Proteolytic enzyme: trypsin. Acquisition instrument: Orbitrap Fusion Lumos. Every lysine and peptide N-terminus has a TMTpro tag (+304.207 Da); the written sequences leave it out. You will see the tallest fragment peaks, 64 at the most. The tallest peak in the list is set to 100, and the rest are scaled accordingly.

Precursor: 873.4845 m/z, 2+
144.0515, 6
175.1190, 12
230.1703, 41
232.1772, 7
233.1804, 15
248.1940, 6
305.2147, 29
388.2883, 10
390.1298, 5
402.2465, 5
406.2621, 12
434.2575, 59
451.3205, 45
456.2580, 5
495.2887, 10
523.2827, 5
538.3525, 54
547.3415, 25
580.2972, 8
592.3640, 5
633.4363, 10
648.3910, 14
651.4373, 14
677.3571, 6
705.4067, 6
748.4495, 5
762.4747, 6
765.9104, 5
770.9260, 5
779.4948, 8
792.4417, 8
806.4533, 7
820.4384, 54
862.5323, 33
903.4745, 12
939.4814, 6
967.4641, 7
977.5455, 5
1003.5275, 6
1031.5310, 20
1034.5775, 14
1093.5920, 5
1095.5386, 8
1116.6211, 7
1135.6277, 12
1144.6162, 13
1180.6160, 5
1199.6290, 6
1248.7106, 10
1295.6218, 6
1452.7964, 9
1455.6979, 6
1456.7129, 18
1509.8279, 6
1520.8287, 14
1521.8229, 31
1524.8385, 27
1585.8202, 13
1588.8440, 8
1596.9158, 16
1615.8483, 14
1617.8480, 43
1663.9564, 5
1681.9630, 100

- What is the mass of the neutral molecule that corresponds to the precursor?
  Take the m/z, subtract 1.00728, multiply what remains by 2, and you get 1744.954 Da.

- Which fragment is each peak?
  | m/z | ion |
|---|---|
| 451.3205 | y1+ |
| 538.3525 | y2+ |
| 651.4373 | y3+ |
| 779.4948 | y4+ |
| 1199.6290 | y8+ |
| 434.2575 | b1+ |
| 547.3415 | b2+ |
| 648.3910 | b3+ |
| 705.4067 | b4+ |
| 820.4384 | b5+ |
| 1095.5386 | b7+ |
| 762.4747 | y4-NH3+ |
| 862.5323 | y5-CH4SO+ |
| 1034.5775 | y7-CH4SO+ |
| 1135.6277 | y8-CH4SO+ |
| 1248.7106 | y9-CH4SO+ |
| 903.4745 | b6-CH4SO+ |
| 1031.5310 | b7-CH4SO+ |
| 1144.6162 | b8-CH4SO+ |
| 406.2621 | a1+ |
| 792.4417 | a5+ |
| 305.2147 | tag ion |

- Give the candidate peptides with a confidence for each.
  ELTGDM[+15.9949]QLSK
Certainty: 99%
Other candidates: none found

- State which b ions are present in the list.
  b1, b2, b3, b4, b5 and b7.